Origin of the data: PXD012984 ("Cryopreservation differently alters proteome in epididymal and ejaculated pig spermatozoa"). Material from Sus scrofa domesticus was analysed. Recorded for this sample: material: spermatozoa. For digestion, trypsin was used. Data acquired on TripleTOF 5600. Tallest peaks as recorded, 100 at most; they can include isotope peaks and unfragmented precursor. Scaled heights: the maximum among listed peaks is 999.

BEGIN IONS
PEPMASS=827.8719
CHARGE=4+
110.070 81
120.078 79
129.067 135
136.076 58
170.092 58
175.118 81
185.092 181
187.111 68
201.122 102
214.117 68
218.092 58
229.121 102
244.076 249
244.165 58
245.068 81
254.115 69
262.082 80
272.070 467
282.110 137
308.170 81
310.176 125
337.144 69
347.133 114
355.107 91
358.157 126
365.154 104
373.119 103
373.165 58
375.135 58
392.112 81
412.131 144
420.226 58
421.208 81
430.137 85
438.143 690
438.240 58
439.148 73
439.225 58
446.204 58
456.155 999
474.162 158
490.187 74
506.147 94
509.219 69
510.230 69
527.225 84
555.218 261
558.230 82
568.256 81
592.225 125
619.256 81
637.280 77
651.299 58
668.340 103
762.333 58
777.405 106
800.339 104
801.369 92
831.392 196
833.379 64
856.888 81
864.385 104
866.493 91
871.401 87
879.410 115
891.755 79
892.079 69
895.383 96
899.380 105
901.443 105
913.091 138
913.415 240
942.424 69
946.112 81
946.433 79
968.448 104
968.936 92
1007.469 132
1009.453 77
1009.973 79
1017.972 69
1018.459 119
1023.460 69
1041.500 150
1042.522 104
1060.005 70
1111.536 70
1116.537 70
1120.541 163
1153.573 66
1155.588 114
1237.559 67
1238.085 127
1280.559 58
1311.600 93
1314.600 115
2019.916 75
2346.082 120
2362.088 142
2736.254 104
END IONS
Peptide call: [-17.0265]-QC[+57.0215]TTVNMEDLVVAHHEM[+15.9949]GHIQYFMQYK [80%]; [-17.0265]-QC[+57.0215]TTVNM[+15.9949]EDLVVAHHEMGHIQYFMQYK [20%]
Measured neutral mass: 3307.458 Da
Assigned peaks, assuming the first: 456.155 is b4-H2O, 272.070 is b2, 555.218 is b5-H2O, 244.076 is a2, 1120.541 is y8, 474.162 is b4, 2362.088 is y19, 1007.469 is y7, 310.176 is y2, 879.410 is y6, 864.385 is y13 2+, 968.448 is y15 2+, 2736.254 is y22, 373.119 is b3, 1311.600 is y21 2+, 355.107 is b3-H2O, 110.070 is immonium H, 308.170 is int VAH, 421.208 is y3-NH3, 120.078 is immonium F, 1009.453 is y16-NH3 2+, 1017.972 is y16 2+, 1237.559 is y20-NH3 2+, 375.135 is int NME, 438.240 is y3, 446.204 is int TVNM, 136.076 is immonium Y, 420.226 is y3-H2O